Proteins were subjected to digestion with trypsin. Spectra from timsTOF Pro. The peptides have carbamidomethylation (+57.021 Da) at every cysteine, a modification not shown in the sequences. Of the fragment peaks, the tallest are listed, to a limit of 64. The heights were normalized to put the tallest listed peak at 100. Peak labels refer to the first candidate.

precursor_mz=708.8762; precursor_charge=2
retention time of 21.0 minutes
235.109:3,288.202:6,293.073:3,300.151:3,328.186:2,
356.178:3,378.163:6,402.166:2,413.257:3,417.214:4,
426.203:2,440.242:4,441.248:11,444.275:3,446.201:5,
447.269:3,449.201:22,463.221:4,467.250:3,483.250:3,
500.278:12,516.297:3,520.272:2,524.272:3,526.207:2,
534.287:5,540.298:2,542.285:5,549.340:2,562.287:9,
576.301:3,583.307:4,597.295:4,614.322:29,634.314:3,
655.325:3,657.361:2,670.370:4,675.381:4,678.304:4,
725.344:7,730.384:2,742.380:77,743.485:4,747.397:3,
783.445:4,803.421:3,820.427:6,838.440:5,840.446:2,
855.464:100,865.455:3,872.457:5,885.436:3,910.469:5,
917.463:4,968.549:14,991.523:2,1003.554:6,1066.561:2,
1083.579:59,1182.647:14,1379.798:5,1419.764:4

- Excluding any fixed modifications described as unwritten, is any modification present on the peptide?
  None.

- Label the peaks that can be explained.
  288.202 = y2 +IR, 500.278 = y4 +PD, 614.322 = y5 +N, 742.380 = y6 +Q, 855.464 = y7 +L, 968.549 = y8 +I, 1083.579 = y9 +D, 542.285 = y9++, 1182.647 = y10 +V, 235.109 = b2 +AY, 449.201 = b4 +VD, 562.287 = b5 +I, 675.381 = b6 +L, 803.421 = b7 +Q, 917.463 = b8 +N, 483.250 = y4-NH3, 597.295 = y5-NH3, 725.344 = y6-NH3, 838.440 = y7-NH3, 1066.561 = y9-NH3, 583.307 = y10-NH3++, 657.361 = b6-H2O, 534.287 = a5, 328.186 = internal VDI, 378.163 = internal YVD

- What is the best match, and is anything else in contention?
  AYVDILQNPDIR
Conf.: 99%
Other contenders: none in contention